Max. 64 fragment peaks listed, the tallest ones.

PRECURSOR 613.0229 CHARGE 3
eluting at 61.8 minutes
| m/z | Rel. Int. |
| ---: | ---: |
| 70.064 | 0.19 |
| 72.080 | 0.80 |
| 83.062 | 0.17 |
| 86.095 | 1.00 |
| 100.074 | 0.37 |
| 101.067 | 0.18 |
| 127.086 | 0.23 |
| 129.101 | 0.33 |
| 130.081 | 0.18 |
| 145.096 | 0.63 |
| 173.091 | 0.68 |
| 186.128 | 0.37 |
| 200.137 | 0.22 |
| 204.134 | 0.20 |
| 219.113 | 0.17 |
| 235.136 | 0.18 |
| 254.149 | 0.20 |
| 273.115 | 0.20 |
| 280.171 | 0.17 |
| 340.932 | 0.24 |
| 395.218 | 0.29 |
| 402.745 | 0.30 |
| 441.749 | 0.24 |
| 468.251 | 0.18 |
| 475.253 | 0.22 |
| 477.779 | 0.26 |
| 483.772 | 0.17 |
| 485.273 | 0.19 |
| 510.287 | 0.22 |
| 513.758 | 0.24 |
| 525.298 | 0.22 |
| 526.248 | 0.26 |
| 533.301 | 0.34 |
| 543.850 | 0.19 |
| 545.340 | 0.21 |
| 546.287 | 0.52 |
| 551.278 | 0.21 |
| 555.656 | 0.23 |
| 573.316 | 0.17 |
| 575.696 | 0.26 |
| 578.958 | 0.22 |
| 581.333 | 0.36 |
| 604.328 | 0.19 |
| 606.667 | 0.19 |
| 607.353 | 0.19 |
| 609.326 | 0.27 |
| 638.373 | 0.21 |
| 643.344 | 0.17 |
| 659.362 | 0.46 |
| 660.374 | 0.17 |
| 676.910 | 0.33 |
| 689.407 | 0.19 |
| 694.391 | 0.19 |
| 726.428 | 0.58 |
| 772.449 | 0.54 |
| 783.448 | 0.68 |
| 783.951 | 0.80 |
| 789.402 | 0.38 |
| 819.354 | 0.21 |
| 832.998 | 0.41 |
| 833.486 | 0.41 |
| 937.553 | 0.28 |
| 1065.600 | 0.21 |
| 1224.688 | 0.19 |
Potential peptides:
* ATVNVKPNLQIIADNVK 99%
Error: -0.0 ppm
Intensity explained: 56%
Bond coverage: 10 of 16
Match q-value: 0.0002
Precursor neutral mass: 1836.047 Da
Explained peaks:
* 70.06 = immonium P
* 72.08 = immonium V
* 86.10 = immonium L/I
* 129.10 = y1-H2O
* 145.10 = a2
* 173.09 = b2
* 254.15 = b3-H2O
* 441.75 = y8-H2O++
* 468.25 = b5-NH3
* 475.25 = y4
* 485.27 = b5
* 533.30 = b10++
* 546.29 = y5
* 555.66 = y15+++
* 581.33 = b11-NH3++
* 604.33 = y11-NH3++
* 607.35 = parent-NH3+++
* 659.36 = y6
* 676.91 = y12++
* 726.43 = y13++
* 772.45 = y7
* 783.45 = y14++
* 783.95 = y14++ isotope
* 833.00 = y15++
* 937.55 = b9
* 1065.60 = b10
* 1224.69 = y11

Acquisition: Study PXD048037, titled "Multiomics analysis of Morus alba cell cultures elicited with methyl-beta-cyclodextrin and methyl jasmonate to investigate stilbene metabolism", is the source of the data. The sample derives from Morus alba. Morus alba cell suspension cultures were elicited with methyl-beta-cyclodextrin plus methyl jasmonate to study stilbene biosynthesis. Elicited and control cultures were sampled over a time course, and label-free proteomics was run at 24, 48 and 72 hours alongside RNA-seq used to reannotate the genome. Experimental condition: material: suspension culture cells; extract: total protein, phenol extraction, tryptic digest; time: 72 h. Protease for the digest: trypsin. Fragmentation by CID; spectra measured on 6550 iFunnel Q-TOF LC/MS.